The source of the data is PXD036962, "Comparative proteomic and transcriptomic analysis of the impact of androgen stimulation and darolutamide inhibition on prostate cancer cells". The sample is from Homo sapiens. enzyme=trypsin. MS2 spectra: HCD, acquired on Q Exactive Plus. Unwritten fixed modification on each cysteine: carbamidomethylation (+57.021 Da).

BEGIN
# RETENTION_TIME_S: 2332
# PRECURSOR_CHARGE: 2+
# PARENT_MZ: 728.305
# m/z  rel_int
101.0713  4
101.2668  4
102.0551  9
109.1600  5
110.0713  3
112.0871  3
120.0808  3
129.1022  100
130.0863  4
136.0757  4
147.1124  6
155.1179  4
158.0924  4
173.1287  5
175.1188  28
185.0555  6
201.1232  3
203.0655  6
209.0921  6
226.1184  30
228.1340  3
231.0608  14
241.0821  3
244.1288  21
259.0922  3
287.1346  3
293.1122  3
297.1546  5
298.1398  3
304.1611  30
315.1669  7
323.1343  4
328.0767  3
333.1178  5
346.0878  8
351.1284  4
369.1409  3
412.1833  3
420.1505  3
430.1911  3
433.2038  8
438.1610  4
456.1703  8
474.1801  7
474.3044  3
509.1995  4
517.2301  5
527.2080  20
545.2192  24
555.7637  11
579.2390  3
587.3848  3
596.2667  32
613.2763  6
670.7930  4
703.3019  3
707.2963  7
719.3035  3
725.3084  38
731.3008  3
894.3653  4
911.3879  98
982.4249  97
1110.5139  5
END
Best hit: DDDKAWEYEER
Estimated confidence: firm
Elemental formula: C62H86N16O25 | Intensity explained: 69% | Source protein: Nipped-B-like protein (NIPBL, Q6KC79) | Species: Homo sapiens | Measured neutral mass: 1454.595 Da | Stretches of unproven order: none
Marked peaks: 175.1188: y1, 304.1611: y2, 433.2038: y3, 596.2667: y4, 725.3084: y5, 911.3879: y6, 982.4249: y7, 1110.5139: y8, 555.7637: y8²⁺, 613.2763: y9²⁺, 670.7930: y10²⁺, 231.0608: b2, 346.0878: b3, 474.1801: b4, 545.2192: b5, 731.3008: b6, 158.0924: y1-NH3, 287.1346: y2-NH3, 579.2390: y4-NH3, 707.2963: y5-H2O, 894.3653: y6-NH3, 328.0767: b3-H2O, 456.1703: b4-H2O, 527.2080: b5-H2O, 203.0655: a2, 703.3019: a6, 719.3035: p-H2O²⁺, 241.0821: int. EE-H2O, 244.1288: int. DK, 259.0922: int. EE, 293.1122: int. EY, 315.1669: int. DKA, 430.1911: int. DDKA, 102.0551: immonium E, 112.0871: immonium R-NH3, 136.0757: immonium Y